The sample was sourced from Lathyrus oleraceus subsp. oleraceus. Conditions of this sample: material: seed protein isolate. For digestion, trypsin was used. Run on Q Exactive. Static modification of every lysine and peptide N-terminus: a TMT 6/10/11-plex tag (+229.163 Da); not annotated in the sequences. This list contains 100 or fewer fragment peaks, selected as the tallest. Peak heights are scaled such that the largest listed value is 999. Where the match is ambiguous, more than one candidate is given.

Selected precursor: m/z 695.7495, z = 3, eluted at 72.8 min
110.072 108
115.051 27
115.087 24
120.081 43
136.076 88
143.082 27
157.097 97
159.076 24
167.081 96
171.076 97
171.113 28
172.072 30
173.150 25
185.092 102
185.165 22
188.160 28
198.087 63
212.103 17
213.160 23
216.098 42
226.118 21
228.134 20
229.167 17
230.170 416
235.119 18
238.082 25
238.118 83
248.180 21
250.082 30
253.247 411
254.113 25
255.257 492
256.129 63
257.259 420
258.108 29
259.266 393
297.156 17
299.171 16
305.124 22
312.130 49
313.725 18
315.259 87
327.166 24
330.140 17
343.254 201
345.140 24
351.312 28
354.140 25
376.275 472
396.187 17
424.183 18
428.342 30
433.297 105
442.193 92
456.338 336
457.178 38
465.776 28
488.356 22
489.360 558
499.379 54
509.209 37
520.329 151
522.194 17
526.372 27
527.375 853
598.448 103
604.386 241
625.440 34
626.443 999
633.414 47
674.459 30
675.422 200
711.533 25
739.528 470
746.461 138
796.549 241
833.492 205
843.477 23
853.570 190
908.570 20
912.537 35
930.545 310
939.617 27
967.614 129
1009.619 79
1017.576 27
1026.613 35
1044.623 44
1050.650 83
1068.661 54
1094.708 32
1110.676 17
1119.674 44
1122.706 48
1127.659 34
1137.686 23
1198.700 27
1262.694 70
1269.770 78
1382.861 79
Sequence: LLAVLGGNTSPSAADIK - almost certain
Modified residues: only the fixed ones | Chemical formula: C87[13C]8H163N21[15N]2O28 | Precursor mass error: +0.9 ppm | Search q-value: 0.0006 | Source protein: Uncharacterized protein (KIW84_057178, A0A9D5AMG1) | Residues: 8-24 | Taxon: Pisum sativum | Neutral mass: 2084.227 Da | Cleavage: one end was not made by the enzyme | Order taken from the database: none
Identified fragments: {"internal GG": 115.051, "internal AA-CO": 115.087, "internal AA": 143.082, "internal SP-CO": 157.097, "internal SA": 159.076, "internal SP-H2O": 167.081, "internal AV": 171.113, "internal GN": 172.072, "internal SP": 185.092, "internal VL-CO": 185.165, "internal NT-H2O": 198.087, "internal VL": 213.160, "internal NT": 216.098, "internal LGG": 228.134, "intact tag": 230.170, "internal PSA-H2O": 238.118, "internal PSA": 256.129, "internal AAD": 258.108, "a1": 315.259, "internal PSAA": 327.166, "internal GGNT": 330.140, "b1": 343.254, "internal SAAD": 345.140, "y1": 376.275, "a2": 428.342, "internal PSAAD": 442.193, "b2": 456.338, "y7++": 465.776, "y2": 489.360, "a3": 499.379, "b3": 527.375, "a4": 598.448, "y3": 604.386, "b4": 626.443, "y4": 675.422, "a5": 711.533, "b5": 739.528, "y5": 746.461, "b6": 796.549, "y6": 833.492, "b7": 853.570, "y7-H2O": 912.537, "y7": 930.545, "a8": 939.617, "b8": 967.614, "y8": 1017.576, "b9-H2O": 1050.650, "b9": 1068.661, "b10-H2O": 1137.686}